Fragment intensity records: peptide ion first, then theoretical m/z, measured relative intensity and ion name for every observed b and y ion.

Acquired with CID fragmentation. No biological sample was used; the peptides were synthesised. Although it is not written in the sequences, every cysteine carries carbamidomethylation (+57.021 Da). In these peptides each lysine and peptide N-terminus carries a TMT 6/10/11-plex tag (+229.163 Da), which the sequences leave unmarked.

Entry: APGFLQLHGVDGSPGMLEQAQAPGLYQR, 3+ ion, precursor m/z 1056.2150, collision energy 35
301.207[3.2%] (b1)
367.203[1.1%] (y6++)
398.260[2.1%] (b2)
402.722[1.1%] (y7++)
455.282[2.1%] (b3)
466.241[7.4%] (y3)
502.270[1.1%] (y9++)
547.321[14.9%] (b8++)
566.299[3.2%] (y10++)
575.832[34.0%] (b9++)
579.325[4.3%] (y4)
602.350[21.3%] (b4)
625.366[28.7%] (b10++)
630.820[3.2%] (y11++)
636.346[5.3%] (y5)
682.880[46.8%] (b11++)
687.362[5.3%] (y12++)
711.391[13.8%] (b12++)
715.434[20.2%] (b5)
733.399[100.0%] (y6)
752.882[5.3%] (y13++)
754.907[26.6%] (b13++)
781.393[6.4%] (y14++)
803.433[8.5%] (b14++)
804.436[46.8%] (y7)
829.920[18.1%] (y15++)
831.944[18.1%] (b15++)
843.493[41.5%] (b6)
873.436[10.6%] (y16++)
897.464[34.0%] (b16++)
901.946[8.5%] (y17++)
932.495[28.7%] (y8)
954.006[20.2%] (b17++)
956.577[51.1%] (b7)
959.460[9.6%] (y18++)
1003.532[42.6%] (y9)
1018.527[41.5%] (b18++)
1037.505[9.6%] (y20++)
1082.557[23.4%] (b19++)
1093.636[24.5%] (b8)
1106.034[19.2%] (y21++)
1118.075[18.1%] (b20++)
1131.591[26.6%] (y10)
1150.657[9.6%] (b9)
1162.576[10.6%] (y22++)
1182.104[29.8%] (b21++)
1217.623[67.0%] (b22++)
1226.605[6.4%] (y23++)
1249.725[13.8%] (b10)
1260.633[27.7%] (y11)
1266.149[5.3%] (b23++)
1283.148[6.4%] (y24++)
1294.660[6.4%] (b24++)
1351.202[4.3%] (b25++)
1356.682[6.4%] (y25++)
1364.752[23.4%] (b11)
1373.717[22.3%] (y12)
1385.193[3.2%] (y26++)
1421.774[6.4%] (b12)
1432.734[8.5%] (b26++)
1433.719[23.4%] (y27++)
1496.763[12.8%] (b27++)
1504.758[16.0%] (y13)
1508.806[13.8%] (b13)
1561.779[6.4%] (y14)
1605.859[2.1%] (b14)
1658.832[36.2%] (y15)
1662.880[2.1%] (b15)
1745.864[4.3%] (y16)
1793.921[2.1%] (b16)
1802.885[21.3%] (y17)
1917.912[8.5%] (y18)

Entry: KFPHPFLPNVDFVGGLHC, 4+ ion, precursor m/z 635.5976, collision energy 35
316.107[4.0%] (y2)
321.655[2.0%] (y6++)
395.189[6.0%] (y7++)
404.915[2.0%] (b6+++)
429.191[1.0%] (y3)
452.703[2.0%] (y8++)
474.960[2.0%] (b8+++)
484.808[7.0%] (b4++)
486.213[9.0%] (y4)
502.237[1.0%] (y9++)
512.975[21.0%] (b9+++)
543.234[60.0%] (y5)
545.997[21.0%] (b10+++)
570.280[1.0%] (y15+++)
584.340[100.0%] (b11+++)
587.428[1.0%] (b1)
606.868[8.0%] (b6++)
607.785[20.0%] (y11++)
642.303[9.0%] (y6)
651.654[17.0%] (y17+++)
663.410[35.0%] (b7++)
664.327[12.0%] (y12++)
666.385[39.0%] (b13+++)
685.392[13.0%] (b14+++)
704.400[4.0%] (b15+++)
742.094[3.0%] (b16+++)
768.958[18.0%] (b9++)
786.387[2.0%] (y14++)
787.781[4.0%] (b17+++)
789.371[12.0%] (y7)
818.492[12.0%] (b10++)
876.006[61.0%] (b11++)
904.398[12.0%] (y8)
949.540[19.0%] (b12++)
1003.467[1.0%] (y9)

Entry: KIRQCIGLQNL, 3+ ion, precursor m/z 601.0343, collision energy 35
246.145[4.2%] (y2)
294.218[1.4%] (b1++)
487.287[1.4%] (y4)
544.309[2.8%] (y5)
551.295[16.7%] (y9++)
572.855[4.2%] (b5++)
629.397[8.3%] (b6++)
657.908[15.3%] (b7++)
700.512[9.7%] (b2)
714.450[45.8%] (b8++)
778.479[100.0%] (b9++)
835.500[54.1%] (b10++)

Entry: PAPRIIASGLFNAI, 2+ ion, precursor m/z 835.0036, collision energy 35
398.260[3.0%] (b2)
474.813[1.0%] (b7++)
518.329[1.0%] (b8++)
546.840[5.0%] (b9++)
603.382[13.0%] (b10++)
634.356[1.0%] (y6)
676.916[28.0%] (b11++)
721.388[3.0%] (y7)
733.938[100.0%] (b12++)
764.498[2.0%] (b5)
769.456[90.0%] (b13++)
877.582[4.0%] (b6)
948.619[4.0%] (b7)
1035.651[3.0%] (b8)
1092.673[4.0%] (b9)
1205.757[11.0%] (b10)
1271.747[4.0%] (y12)
1352.825[7.0%] (b11)
1466.868[1.0%] (b12)

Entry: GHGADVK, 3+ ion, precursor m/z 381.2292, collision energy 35
212.629[13.0%] (b2++)
238.176[1.0%] (y2++)
241.140[24.0%] (b3++)
276.658[26.0%] (b4++)
287.192[1.0%] (b1)
295.689[2.0%] (y3++)
331.208[1.0%] (y4++)
334.172[100.0%] (b5++)
359.718[6.0%] (y5++)
376.276[39.0%] (y1)
424.251[14.0%] (b2)
475.344[23.0%] (y2)
481.272[4.0%] (b3)
552.309[3.0%] (b4)
590.371[24.0%] (y3)
661.408[2.0%] (y4)
667.336[4.0%] (b5)

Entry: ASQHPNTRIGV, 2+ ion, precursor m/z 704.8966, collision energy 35
273.174[4.8%] (y5++)
301.207[12.0%] (b1)
388.239[10.8%] (b2)
432.730[6.0%] (b6++)
444.293[3.6%] (y4)
447.251[3.6%] (y8++)
483.254[3.6%] (b7++)
516.298[32.5%] (b3)
545.341[9.6%] (y5)
554.797[9.6%] (y10++)
561.304[57.8%] (b8++)
617.846[20.5%] (b9++)
646.357[16.9%] (b10++)
653.357[84.3%] (b4)
659.383[8.4%] (y6)
750.410[1.2%] (b5)
756.436[100.0%] (y7)
864.453[7.2%] (b6)
893.495[33.7%] (y8)
965.500[2.4%] (b7)
1021.554[8.4%] (y9)
1108.586[25.3%] (y10)
1234.685[4.8%] (b9)